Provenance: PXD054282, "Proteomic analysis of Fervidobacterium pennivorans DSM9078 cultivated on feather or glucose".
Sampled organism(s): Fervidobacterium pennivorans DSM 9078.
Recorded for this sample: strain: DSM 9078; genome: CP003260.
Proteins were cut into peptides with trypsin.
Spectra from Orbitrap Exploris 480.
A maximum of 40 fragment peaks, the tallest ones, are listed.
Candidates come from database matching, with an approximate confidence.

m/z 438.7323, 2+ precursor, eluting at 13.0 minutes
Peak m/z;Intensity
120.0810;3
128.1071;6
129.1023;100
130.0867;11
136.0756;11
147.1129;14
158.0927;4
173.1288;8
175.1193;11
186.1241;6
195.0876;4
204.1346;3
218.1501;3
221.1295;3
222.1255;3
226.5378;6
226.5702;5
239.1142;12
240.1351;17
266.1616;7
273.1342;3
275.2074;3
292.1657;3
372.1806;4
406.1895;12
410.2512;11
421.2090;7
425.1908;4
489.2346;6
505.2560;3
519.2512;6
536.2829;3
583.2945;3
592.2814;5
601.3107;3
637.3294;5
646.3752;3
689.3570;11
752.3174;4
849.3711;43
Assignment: [Gln->pyro-Glu]-QKTGFQGK
Probability: 99%
Elemental formula: C39H61N11O12
Theoretical neutral mass: 875.4501 Da
Intensity explained: 46%
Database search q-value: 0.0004
Taxon: Fervidobacterium pennivorans
Observed mass: 875.450 Da
Order not fixed by the main ion series: Q1-K2, G4-Q6
Annotated peaks: [(129.1023, "y1-H2O"), (240.1351, "b2"), (147.1129, "y1"), (130.0867, "y1-NH3"), (519.2512, "y5-NH3"), (186.1241, "y2-H2O"), (637.3294, "y6"), (536.2829, "y5"), (204.1346, "y2"), (120.0810, "imm F"), (222.1255, "b2-H2O")]